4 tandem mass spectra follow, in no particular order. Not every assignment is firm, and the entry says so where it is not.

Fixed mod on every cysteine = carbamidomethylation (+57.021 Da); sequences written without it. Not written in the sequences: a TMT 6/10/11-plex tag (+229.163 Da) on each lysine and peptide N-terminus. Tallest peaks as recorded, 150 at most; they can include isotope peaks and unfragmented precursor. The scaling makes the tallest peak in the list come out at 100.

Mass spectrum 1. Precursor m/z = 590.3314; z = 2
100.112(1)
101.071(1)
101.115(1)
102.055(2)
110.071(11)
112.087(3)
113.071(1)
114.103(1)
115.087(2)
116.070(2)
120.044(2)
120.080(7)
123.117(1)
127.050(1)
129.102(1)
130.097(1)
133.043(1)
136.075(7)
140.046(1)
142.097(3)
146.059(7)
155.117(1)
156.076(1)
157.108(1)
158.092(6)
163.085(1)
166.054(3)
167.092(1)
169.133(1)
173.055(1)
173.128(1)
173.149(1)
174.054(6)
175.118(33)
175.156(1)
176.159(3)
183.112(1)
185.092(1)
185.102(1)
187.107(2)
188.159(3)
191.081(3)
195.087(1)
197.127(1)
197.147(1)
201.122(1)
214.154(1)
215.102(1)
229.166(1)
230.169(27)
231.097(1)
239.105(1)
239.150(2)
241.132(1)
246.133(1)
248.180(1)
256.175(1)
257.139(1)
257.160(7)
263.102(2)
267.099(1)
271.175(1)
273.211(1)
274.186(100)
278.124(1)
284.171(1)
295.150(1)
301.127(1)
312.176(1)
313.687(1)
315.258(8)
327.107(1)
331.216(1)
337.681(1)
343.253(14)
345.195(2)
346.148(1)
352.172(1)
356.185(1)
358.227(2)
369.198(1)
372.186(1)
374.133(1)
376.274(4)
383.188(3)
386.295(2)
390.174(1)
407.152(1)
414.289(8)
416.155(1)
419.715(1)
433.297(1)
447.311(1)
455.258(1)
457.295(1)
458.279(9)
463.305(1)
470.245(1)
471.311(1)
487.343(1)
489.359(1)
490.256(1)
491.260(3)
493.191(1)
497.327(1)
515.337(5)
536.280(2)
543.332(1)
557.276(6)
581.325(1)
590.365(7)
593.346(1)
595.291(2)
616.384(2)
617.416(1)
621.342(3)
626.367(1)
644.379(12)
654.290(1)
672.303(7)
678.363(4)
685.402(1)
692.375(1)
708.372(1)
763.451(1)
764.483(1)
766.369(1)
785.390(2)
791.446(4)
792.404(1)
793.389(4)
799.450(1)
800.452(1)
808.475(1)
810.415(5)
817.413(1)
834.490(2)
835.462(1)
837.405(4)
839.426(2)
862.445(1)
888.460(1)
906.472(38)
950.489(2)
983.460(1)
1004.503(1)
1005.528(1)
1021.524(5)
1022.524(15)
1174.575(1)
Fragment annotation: immonium E = 102.055 | immonium R-17 = 112.087 | immonium F = 120.080 | y1-18 = 157.108 | y1-17 = 158.092 | y1 = 175.118 | internal DV-28 = 187.107 | internal DV = 215.102 | intact tag = 230.169 | internal TE = 231.097 | y2-18 = 256.175 | y2-17 = 257.160 | internal FD = 263.102 | y2 = 274.186 | a1 = 315.258 | b1 = 343.253 | y3-17 = 372.186 | a2 = 386.295 | b2 = 414.289 | a3 = 487.343 | internal TEFD = 493.191 | b3-18 = 497.327 | b3 = 515.337 | y4 = 536.280 | precursor-18^2+ = 581.325 | a4 = 616.384 | b4-18 = 626.367 | b4 = 644.379 | a5 = 763.451 | y6 = 766.369 | b5 = 791.446 | y7 = 837.405 | b6-18 = 888.460 | b6 = 906.472
Peptide call: LATEFDVR (fairly high, 95%)

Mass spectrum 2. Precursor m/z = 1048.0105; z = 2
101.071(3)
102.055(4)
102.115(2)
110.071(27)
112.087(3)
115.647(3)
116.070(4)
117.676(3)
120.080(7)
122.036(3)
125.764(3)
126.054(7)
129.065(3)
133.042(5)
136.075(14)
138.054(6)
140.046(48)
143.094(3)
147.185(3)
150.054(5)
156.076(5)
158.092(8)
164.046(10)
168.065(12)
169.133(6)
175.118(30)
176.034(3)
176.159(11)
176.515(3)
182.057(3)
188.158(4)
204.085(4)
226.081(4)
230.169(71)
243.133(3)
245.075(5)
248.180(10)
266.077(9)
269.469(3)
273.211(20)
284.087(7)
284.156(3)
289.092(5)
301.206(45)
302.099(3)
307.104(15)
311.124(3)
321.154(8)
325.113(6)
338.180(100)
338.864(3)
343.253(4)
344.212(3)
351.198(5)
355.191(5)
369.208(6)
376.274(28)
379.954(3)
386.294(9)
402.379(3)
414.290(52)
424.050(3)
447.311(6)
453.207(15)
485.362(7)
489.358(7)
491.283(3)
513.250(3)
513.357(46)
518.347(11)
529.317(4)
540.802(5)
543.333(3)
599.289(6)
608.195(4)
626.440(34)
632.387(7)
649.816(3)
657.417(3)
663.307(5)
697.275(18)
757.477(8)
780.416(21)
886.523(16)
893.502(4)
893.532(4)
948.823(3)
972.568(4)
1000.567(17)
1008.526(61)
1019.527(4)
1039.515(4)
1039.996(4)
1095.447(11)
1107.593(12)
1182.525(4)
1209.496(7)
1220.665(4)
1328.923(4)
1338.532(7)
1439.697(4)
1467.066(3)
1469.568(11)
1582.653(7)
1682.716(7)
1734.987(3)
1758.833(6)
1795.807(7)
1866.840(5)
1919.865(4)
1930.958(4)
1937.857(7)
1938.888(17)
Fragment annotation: immonium E = 102.055 | immonium R-17 = 112.087 | immonium Y = 136.075 | y1-17 = 158.092 | y1 = 175.118 | intact tag = 230.169 | internal DE = 245.075 | a1 = 273.211 | b1 = 301.206 | y2-17 = 321.154 | y2 = 338.180 | a2 = 386.294 | b2 = 414.290 | y3 = 453.207 | a3 = 485.362 | b3 = 513.357 | b4 = 626.440 | y5 = 697.275 | b5 = 757.477 | b6 = 886.523 | a7 = 972.568 | b7 = 1000.567 | y9 = 1095.447 | y10 = 1209.496 | y11 = 1338.532 | y12 = 1469.568 | y13 = 1582.653
Peptide call: ALVLMENPVSDEDDYR (high, 99%)

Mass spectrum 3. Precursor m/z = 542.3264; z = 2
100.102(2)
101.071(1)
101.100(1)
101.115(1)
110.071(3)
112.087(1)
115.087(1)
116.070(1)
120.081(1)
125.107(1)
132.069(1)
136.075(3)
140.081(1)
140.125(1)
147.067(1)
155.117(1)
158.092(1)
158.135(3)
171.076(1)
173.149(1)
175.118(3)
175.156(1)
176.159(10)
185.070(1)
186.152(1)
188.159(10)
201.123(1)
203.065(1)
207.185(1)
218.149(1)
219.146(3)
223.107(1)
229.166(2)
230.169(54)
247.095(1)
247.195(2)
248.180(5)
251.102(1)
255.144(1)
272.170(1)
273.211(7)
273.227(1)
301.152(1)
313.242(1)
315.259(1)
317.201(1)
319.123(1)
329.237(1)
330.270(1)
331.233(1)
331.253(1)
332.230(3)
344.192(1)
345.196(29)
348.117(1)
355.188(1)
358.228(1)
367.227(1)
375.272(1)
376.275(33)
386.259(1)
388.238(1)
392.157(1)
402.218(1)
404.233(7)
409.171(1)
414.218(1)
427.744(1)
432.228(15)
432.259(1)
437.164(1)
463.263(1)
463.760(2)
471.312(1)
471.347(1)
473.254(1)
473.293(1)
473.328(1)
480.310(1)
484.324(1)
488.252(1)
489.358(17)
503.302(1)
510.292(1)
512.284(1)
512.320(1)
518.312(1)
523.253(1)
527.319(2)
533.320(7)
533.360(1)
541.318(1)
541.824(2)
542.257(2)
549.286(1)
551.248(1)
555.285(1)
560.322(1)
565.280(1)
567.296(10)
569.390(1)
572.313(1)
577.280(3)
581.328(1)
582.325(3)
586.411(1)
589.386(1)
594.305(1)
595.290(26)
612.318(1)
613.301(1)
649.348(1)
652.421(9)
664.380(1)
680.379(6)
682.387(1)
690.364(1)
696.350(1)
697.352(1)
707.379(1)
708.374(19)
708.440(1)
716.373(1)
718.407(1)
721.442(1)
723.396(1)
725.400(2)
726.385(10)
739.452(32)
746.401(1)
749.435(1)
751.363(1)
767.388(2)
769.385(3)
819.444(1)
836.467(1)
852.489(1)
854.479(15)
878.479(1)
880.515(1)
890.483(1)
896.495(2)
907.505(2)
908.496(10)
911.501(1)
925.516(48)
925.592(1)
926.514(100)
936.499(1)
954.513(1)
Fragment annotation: -
Peptide call: none found

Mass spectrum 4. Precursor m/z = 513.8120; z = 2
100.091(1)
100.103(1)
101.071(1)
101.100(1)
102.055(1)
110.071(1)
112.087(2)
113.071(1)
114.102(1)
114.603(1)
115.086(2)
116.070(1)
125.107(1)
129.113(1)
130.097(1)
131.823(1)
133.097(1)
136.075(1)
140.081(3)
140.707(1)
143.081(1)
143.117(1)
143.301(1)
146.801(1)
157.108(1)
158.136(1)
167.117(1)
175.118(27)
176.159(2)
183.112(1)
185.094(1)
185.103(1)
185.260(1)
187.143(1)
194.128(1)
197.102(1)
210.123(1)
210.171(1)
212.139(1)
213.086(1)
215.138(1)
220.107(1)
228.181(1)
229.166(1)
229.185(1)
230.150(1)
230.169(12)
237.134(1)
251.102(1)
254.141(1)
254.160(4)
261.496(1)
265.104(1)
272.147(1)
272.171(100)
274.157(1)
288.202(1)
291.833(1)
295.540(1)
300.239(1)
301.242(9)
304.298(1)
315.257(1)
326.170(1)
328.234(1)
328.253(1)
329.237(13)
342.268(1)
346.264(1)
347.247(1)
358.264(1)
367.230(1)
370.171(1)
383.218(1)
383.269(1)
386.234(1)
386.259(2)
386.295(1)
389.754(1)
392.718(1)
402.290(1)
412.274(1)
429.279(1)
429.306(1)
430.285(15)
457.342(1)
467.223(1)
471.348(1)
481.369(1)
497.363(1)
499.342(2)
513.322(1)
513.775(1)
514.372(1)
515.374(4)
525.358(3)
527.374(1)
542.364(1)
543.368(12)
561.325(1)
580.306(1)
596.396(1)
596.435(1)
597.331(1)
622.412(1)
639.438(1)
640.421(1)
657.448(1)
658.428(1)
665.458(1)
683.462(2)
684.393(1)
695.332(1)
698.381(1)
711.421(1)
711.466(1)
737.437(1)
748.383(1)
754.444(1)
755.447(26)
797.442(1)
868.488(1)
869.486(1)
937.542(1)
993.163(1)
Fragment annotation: immonium R-17 = 112.087 | immonium R = 129.113 | y1-18 = 157.108 | y1 = 175.118 | internal TL-28 = 187.143 | internal PD = 213.086 | internal TL = 215.138 | intact tag = 230.169 | y2-18 = 254.160 | y2 = 272.171 | a1 = 301.242 | internal LPD = 326.170 | b1 = 329.237 | y3-17 = 370.171 | a2 = 402.290 | b2-18 = 412.274 | b2 = 430.285 | y4-17 = 467.223 | b3-18 = 525.358 | b3 = 543.368 | y5-17 = 580.306 | y5 = 597.331 | b4-18 = 622.412 | b4 = 640.421 | y6 = 698.381 | b5-18 = 737.437 | b5 = 755.447
Peptide call: VTLPDPR (fairly high, 85%)

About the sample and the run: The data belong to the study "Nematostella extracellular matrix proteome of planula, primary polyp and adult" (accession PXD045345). The material is from Nematostella vectensis. Mesoglea decellularized with N-lauryl-sarcosinate and water washes; proteins solubilized in 1 M DTT at 90 °C, TCA precipitated, SP3 trypsin digestion, TMT10plex labelling pooled as TMT9plex, offline high pH RP fractionation, LC-MS/MS on Q Exactive. Proteins were subjected to digestion with trypsin. The data come from Q Exactive.